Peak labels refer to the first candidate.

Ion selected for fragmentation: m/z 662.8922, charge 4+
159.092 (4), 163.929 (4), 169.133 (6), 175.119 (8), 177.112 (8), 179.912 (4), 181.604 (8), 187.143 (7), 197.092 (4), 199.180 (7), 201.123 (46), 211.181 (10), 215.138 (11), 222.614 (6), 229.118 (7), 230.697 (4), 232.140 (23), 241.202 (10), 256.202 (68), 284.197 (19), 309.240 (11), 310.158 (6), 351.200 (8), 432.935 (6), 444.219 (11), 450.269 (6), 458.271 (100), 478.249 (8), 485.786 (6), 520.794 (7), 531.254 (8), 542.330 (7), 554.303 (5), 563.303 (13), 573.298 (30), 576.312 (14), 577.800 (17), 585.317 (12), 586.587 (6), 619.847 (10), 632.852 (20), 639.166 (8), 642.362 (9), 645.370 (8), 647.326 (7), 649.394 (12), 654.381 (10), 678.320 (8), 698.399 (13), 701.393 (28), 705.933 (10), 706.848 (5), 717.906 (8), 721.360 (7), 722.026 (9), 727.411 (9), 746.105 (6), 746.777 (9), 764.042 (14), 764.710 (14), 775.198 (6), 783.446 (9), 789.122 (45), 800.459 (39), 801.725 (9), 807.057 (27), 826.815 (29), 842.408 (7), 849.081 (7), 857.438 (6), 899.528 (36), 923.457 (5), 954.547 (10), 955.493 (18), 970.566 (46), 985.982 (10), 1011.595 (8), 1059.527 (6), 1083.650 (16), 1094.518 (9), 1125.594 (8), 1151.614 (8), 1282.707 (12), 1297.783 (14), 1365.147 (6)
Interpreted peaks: 175.119 y1 +R, 458.271 y4 +PVS, 573.298 y5 +D, 701.393 y6 +K, 351.200 y6 2+, 800.459 y7 +V, 899.528 y8 +V, 450.269 y8 2+, 970.566 y9 +A, 485.786 y9 2+, 1083.650 y10 +L, 542.330 y10 2+, 1297.783 y12 +TL, 649.394 y12 2+, 705.933 y13 2+ +I, 746.105 y21 3+, 789.122 y22 3+ +E, 826.815 y23 3+ +L, 284.197 b2 +[Carbamidomethyl]-IL, 1125.594 b10, 563.303 b10 2+, 619.847 b11 2+ +I, 783.446 b14 2+ +ITL, 554.303 b10-H2O 2+, 717.906 b13-H2O 2+, 256.202 a2, 187.143 internal IT-CO, 215.138 internal IT
Candidate peptides:
* [Carbamidomethyl]-ILENLRGGTNIITLLAVVKDPVSR, 60%
Neutral mass: 2647.540 Da

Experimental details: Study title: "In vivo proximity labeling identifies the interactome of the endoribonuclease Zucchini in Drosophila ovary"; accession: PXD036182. This sample is of Drosophila melanogaster origin. Proteins were subjected to digestion with trypsin. Which instrument and fragmentation? Orbitrap Eclipse and HCD.